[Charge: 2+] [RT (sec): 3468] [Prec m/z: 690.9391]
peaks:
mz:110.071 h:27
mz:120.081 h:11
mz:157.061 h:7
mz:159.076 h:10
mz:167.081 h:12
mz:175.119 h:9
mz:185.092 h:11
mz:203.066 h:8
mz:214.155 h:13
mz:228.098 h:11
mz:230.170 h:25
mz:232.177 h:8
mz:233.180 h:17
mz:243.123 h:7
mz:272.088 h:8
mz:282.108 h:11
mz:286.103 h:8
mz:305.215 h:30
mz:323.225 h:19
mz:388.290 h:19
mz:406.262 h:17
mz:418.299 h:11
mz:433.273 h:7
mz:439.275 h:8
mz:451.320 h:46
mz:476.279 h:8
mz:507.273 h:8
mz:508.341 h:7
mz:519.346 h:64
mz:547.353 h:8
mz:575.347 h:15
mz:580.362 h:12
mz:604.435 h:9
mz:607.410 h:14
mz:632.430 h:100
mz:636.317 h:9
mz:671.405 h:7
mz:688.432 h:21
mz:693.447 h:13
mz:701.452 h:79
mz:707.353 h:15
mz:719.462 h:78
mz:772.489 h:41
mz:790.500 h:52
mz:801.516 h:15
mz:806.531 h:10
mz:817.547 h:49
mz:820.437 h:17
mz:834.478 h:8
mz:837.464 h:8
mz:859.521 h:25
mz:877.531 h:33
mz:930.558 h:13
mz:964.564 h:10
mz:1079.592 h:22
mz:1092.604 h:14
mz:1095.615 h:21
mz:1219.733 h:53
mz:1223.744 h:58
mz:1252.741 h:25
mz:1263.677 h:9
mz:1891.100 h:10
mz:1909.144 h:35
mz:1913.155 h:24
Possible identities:
1. (tmtpro)-GNVLLEK(tmtpro) | 90%
Chemical formula: C50[13C]14H111N11[15N]4O17; Cleavages seen: 5 of 6; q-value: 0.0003; Precursor neutral mass: 1379.864 Da
Ion assignments: y1 +K(tmtpro) 451.320 | y2 +E 580.362 | y3 +L 693.447 | y4 +L 806.531 | b2 +(tmtpro)-GN 476.279 | b3 +V 575.347 | b4 +L 688.432 | b5 +L 801.516 | b6 +E 930.558 | b4-NH3 671.405 | a3 547.353 | intact tag 305.215

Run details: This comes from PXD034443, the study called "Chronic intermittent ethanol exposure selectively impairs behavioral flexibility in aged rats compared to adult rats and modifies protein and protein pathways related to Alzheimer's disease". Sample: Rattus norvegicus. Conditions of this sample: material: hippocampus; time: aged (70 weeks old at start); tmt mix: ethanol gavage and water gavage rats; fraction: 8. Proteins were digested with trypsin. The mass spectrometer was Q Exactive HF.